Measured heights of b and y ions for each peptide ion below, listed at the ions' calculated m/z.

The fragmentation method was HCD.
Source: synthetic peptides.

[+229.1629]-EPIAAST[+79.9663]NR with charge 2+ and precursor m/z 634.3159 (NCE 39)
(175.119,34%) y1
(289.162,26%) y2
(359.213,100%) b1
(456.266,6%) b2
(569.350,20%) b3
(640.387,35%) b4
(711.424,34%) b5
(798.456,4%) b6

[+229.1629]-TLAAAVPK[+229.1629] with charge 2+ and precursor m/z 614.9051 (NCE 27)
(331.218,16%) b1
(444.302,27%) b2
(473.328,100%) y2
(515.339,27%) b3
(572.397,16%) y3
(586.376,18%) b4
(643.434,16%) y4
(657.413,26%) b5
(714.471,20%) y5
(756.482,63%) b6
(785.508,16%) y6
(898.592,8%) y7

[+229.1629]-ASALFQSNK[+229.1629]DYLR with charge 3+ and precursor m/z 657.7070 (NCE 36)
(175.119,62%) y1
(288.203,11%) y2
(301.207,15%) b1
(388.239,15%) b2
(451.266,92%) y3
(459.276,34%) b3
(562.817,4%) y7(2+)
(572.361,72%) b4
(626.846,6%) y8(2+)
(703.414,8%) b9(2+)
(719.429,25%) b5
(756.922,7%) y10(2+)
(760.927,100%) b10(2+)
(792.441,6%) y11(2+)
(835.957,23%) y12(2+)
(842.459,30%) b11(2+)
(847.488,10%) b6
(899.001,27%) b12(2+)
(923.551,6%) y5
(1124.626,10%) y7
(1252.685,8%) y8
(1399.753,7%) y9

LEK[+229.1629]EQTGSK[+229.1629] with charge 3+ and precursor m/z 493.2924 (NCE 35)
(243.134,25%) b2
(260.668,2%) y3(2+)
(300.700,18%) b3(2+)
(311.192,2%) y4(2+)
(365.221,11%) b4(2+)
(376.276,29%) y1
(429.250,7%) b5(2+)
(439.743,2%) y6(2+)
(463.308,33%) y2
(479.774,4%) b6(2+)
(520.329,100%) y3
(600.392,22%) b3
(618.372,39%) y7(2+)
(621.377,89%) y4
(682.893,8%) y8(2+)
(729.434,19%) b4
(749.435,7%) y5
(857.493,5%) b5
(878.478,2%) y6

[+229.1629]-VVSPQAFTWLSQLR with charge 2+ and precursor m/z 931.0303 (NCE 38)
(175.119,23%) y1
(288.203,4%) y2
(329.239,100%) b1
(428.307,60%) b2
(503.294,7%) y4
(515.339,47%) b3
(616.378,4%) y5
(673.864,2%) y11(2+)
(740.450,9%) b5
(802.457,5%) y6
(811.488,9%) b6
(903.505,5%) y7
(958.556,6%) b7
(1050.573,6%) y8
(1059.604,8%) b8
(1121.610,6%) y9
(1245.683,2%) b9
(1249.669,2%) y10
(1346.722,26%) y11
(1358.767,2%) b10
(1433.754,19%) y12
(1532.822,19%) y13
(1686.942,2%) b13

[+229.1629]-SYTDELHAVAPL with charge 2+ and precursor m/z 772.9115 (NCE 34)
(229.155,19%) y2
(300.192,5%) y3
(538.267,94%) b7(2+)
(573.785,100%) b8(2+)
(623.319,37%) b9(2+)
(658.838,27%) b10(2+)
(696.340,8%) b4
(825.383,16%) b5
(938.467,43%) b6
(1075.526,4%) b7
(1146.563,4%) b8
(1245.631,3%) b9
(1316.668,2%) b10

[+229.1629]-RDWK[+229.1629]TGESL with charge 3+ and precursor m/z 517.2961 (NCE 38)
(132.102,50%) y1
(193.639,15%) b1(2+)
(219.134,70%) y2
(251.153,100%) b2(2+)
(344.192,3%) b3(2+)
(386.271,8%) b1
(405.198,1%) y4
(501.298,20%) b2
(506.246,3%) y5
(522.821,13%) b4(2+)
(525.295,1%) y7(2+)
(601.856,8%) b6(2+)
(666.377,26%) b7(2+)
(687.378,18%) b3
(709.893,7%) b8(2+)
(863.504,3%) y6
(1049.583,13%) y7
(1164.610,3%) y8

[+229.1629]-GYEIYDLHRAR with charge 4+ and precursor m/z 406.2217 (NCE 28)
(175.119,4%) y1
(246.156,2%) y2
(270.162,4%) y4(2+)
(287.192,9%) b1
(310.835,5%) y7(3+)
(326.704,38%) y5(2+)
(384.217,30%) y6(2+)
(450.255,29%) b2
(465.749,100%) y7(2+)
(522.291,24%) y8(2+)
(579.298,35%) b3
(586.812,1%) y9(2+)
(692.382,3%) b4

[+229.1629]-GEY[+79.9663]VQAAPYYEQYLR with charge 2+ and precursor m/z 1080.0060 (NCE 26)
(175.119,29%) y1
(287.192,12%) b1
(416.234,13%) b2
(451.266,6%) y3
(579.325,21%) y4
(659.264,7%) b3
(708.367,12%) y5
(758.332,24%) b4
(886.391,24%) b5
(957.428,42%) b6
(1028.465,100%) b7
(1131.547,81%) y8
(1202.584,28%) y9
(1273.621,19%) y10
(1288.581,10%) b9
(1401.680,14%) y11
(1580.687,15%) b11
(1708.746,7%) b12

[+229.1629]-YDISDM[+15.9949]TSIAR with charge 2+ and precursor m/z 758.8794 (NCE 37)
(175.119,60%) y1
(246.156,7%) y2
(359.240,7%) y3
(393.234,27%) b1
(446.272,40%) y4
(508.260,100%) b2
(547.320,13%) y5
(621.345,23%) b3
(694.355,7%) y6
(708.377,17%) b4
(823.404,80%) b5
(970.439,3%) b6
(1009.498,7%) y9

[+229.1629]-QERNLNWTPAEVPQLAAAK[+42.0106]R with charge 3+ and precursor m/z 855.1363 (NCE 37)
(175.119,18%) y1
(322.190,3%) b3(2+)
(345.224,3%) y2
(358.229,4%) b1
(379.211,4%) b4(2+)
(416.262,4%) y3
(435.753,4%) b5(2+)
(448.769,11%) y8(2+)
(492.775,25%) b6(2+)
(558.336,22%) y5
(585.815,26%) b7(2+)
(636.338,38%) b8(2+)
(646.870,2%) y12(2+)
(671.420,20%) y6
(684.865,6%) b9(2+)
(720.383,23%) b10(2+)
(757.415,3%) b4
(784.905,64%) b11(2+)
(799.478,10%) y7
(834.439,22%) b12(2+)
(847.455,2%) y15(2+)
(896.531,100%) y8
(946.994,3%) b14(2+)
(984.542,11%) b6
(995.600,12%) y9
(1003.536,2%) b15(2+)
(1039.055,3%) b16(2+)
(1124.642,9%) y10
(1170.622,4%) b7
(1195.679,8%) y11
(1271.669,6%) b8
(1292.732,31%) y12
(1393.780,3%) y13
(1568.802,4%) b11

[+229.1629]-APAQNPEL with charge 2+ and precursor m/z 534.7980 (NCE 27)
(132.102,2%) y1
(261.145,2%) y2
(301.207,10%) b1
(358.197,53%) y3
(469.297,9%) b3
(472.240,7%) y4
(597.356,33%) b4
(711.399,100%) b5
(768.389,1%) y7
(937.494,2%) b7

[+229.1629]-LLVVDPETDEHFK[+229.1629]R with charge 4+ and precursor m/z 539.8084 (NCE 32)
(175.119,2%) y1
(343.254,6%) b1
(408.756,5%) y4(2+)
(456.338,31%) b2
(463.244,41%) y9(3+)
(473.277,14%) y5(2+)
(501.586,4%) y10(3+)
(530.790,6%) y6(2+)
(555.407,65%) b3
(581.314,35%) y7(2+)
(645.836,27%) y8(2+)
(654.475,14%) b4
(694.362,100%) y9(2+)
(751.875,21%) y10(2+)
(769.502,30%) b5
(801.410,4%) y11(2+)
(816.504,1%) y4

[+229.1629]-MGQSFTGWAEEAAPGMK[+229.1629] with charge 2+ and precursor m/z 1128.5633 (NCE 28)
(361.211,9%) b1
(376.276,16%) y1
(418.232,3%) b2
(507.316,5%) y2
(546.291,8%) b3
(564.338,3%) y3
(633.323,7%) b4
(661.390,100%) y4
(732.428,20%) y5
(780.391,10%) b5
(803.465,14%) y6
(881.439,12%) b6
(932.507,8%) y7
(938.460,7%) b7
(1061.550,7%) y8
(1124.540,13%) b8
(1132.587,13%) y9
(1195.577,9%) b9
(1318.666,3%) y10
(1324.619,10%) b10
(1375.688,7%) y11
(1453.662,10%) b11
(1476.735,5%) y12
(1524.699,14%) b12
(1595.736,27%) b13
(1623.804,2%) y13
(1710.836,2%) y14